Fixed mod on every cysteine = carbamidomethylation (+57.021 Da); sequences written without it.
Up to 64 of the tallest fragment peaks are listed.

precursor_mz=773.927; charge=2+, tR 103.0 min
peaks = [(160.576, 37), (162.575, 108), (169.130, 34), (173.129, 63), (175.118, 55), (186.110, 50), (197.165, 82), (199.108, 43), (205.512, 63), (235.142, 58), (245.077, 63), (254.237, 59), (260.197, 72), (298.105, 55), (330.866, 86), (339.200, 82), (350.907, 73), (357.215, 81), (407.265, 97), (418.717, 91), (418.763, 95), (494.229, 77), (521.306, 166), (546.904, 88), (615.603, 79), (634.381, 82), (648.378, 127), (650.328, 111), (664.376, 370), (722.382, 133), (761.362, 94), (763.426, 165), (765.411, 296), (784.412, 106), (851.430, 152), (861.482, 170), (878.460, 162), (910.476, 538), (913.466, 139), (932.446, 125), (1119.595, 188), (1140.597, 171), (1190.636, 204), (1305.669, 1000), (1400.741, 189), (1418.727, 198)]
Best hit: KIDALQDEINFLK (0.99)
PTMs: none
Formula: C70H115N17O22
Calculated monoisotopic mass: 1545.8403 Da
Intensity explained: 53%
Backbone bonds with an ion: 11 of 12
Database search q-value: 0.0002
Protein match: Glial fibrillary acidic protein (LOC113046040, A0A6P6JTW5)
Location: 201-213
Observed mass: 1545.839 Da
What each peak is: 260.197 [y2], 407.265 [y3], 521.306 [y4], 634.381 [y5], 763.426 [y6], 878.460 [y7], 1119.595 [y9], 1190.636 [y10], 1305.669 [y11], 1418.727 [y12], 357.215 [b3], 784.412 [b7], 913.466 [b8], 1140.597 [b10], 1400.741 [b12], 339.200 [b3-H2O], 765.411 [prec-NH3^2], 245.077 [internal-DE]

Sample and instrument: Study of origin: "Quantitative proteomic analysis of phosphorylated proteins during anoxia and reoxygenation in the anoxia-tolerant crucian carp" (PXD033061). Species of origin: Carassius carassius. The sample: material: brain; extract: phosphopeptides (TiO2 enrichment). enzyme=trypsin. Instrument used: Q Exactive.